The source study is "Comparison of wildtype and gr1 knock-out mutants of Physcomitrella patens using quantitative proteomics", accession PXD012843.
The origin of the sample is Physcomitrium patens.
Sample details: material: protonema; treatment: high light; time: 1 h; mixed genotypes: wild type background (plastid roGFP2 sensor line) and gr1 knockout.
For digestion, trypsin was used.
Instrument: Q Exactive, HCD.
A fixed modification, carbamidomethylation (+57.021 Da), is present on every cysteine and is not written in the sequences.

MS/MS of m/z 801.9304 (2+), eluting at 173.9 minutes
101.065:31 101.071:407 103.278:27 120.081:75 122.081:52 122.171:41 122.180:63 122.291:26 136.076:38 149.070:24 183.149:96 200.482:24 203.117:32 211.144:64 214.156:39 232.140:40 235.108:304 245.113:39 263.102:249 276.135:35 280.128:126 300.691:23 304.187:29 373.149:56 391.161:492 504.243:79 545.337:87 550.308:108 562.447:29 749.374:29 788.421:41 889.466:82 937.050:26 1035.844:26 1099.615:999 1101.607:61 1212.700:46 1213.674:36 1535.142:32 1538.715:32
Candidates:
  DFQIPLTGADSIIGR, firm, 99%
Mods: none
Monoisotopic mass: 1601.8413 Da
Precursor mass error: +3.1 ppm
Source protein: Superoxide dismutase [Cu-Zn] (PHYPA_025282, A0A2K1IVN7)
Position in protein: 144-158
Stretches of unproven order: D1-F2, P5-L6, G8-D10, S11-I13, G14-R15
Ion assignments: 101.071 immonium Q; 120.081 immonium F; 183.149 internal-IP-CO; 211.144 internal-IP; 232.140 y2; 235.108 a2; 263.102 b2; 276.135 internal-FQ; 373.149 b3-H2O; 391.161 b3; 504.243 b4; 545.337 y5; 550.308 y11 2+; 788.421 y8; 889.466 y9; 1099.615 y11; 1212.700 y12